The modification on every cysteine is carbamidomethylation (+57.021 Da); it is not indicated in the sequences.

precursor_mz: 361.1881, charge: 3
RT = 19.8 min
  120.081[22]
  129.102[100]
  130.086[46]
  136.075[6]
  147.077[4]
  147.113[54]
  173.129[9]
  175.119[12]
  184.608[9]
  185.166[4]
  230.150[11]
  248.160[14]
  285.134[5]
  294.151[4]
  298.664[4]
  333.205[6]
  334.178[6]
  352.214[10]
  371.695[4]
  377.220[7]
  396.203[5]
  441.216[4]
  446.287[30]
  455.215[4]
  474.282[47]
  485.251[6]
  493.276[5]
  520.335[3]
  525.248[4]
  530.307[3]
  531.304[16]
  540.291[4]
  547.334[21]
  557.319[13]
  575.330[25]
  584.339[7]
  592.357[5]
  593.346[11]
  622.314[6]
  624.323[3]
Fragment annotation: 147.113 (y1 +K); 294.151 (y2 +M(+15.99)); 441.216 (y3 +F); 540.291 (y4 +V); 129.102 (y1-H2O); 130.086 (y1-NH3); 230.150 (y2-CH4SO); 377.220 (y3-CH4SO); 396.203 (b3-NH3); 525.248 (b4-NH3); 624.323 (b5-NH3); 120.081 (Imm-F)
Call: KFHEVFM(+15.99)K
ID confidence: near certain, 99%
Next best: none close
Modified residues: oxidation on M7 | Formula: C51H76N12O12S | Precursor error: -0.2 ppm | Explained intensity: 47% | Cleavages seen: 4 of 7 | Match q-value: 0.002 | Order taken from the database: K1-E4

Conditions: Sample conditions: organism: Metallosphaera javensis and Candidatus Micrarchaeota ARM-1; material: whole cells; treatment: co-culture with symbiont ARM-1. The digest was prepared with trypsin. The spectra come from Orbitrap Exploris 480, and fragmentation was by HCD.